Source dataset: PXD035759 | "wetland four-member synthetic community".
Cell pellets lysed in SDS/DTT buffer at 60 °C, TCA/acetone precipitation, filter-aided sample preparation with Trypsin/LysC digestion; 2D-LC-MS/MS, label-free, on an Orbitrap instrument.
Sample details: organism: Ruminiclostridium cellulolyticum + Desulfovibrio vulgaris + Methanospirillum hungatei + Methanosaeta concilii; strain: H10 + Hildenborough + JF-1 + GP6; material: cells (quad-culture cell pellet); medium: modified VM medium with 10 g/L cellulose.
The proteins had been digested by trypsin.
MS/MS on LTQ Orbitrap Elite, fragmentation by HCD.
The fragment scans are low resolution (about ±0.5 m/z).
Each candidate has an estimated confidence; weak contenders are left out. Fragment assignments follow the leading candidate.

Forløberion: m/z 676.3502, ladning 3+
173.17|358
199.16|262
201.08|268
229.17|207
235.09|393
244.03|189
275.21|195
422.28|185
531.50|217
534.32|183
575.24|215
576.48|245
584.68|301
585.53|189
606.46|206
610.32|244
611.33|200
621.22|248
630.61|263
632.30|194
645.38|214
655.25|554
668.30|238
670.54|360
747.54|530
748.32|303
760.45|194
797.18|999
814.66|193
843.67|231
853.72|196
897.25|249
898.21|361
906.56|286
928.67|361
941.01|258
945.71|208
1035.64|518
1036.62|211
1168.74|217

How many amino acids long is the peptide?
18 residues in total.

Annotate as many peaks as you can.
[(275.21, "y2+"), (422.28, "y3+"), (606.46, "y5+"), (906.56, "y8+"), (1035.64, "y9+"), (575.24, "y10++"), (747.54, "y13++"), (797.18, "y14++"), (853.72, "y15++"), (897.25, "y16++"), (235.09, "b2+"), (534.32, "b5+"), (645.38, "b6-H2O+"), (670.54, "precursor-H2O+++"), (1036.62, "y9+ M+1")]

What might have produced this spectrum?
M[+15.9949]SSIVEESIENSVLAFKK 99%

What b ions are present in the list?
b2 and b5.

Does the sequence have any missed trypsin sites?
Count: 1. Location: after K17.

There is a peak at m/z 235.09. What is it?
m/z 235.09 represents b2+, namely the first 2 residues (MS), charge 1+.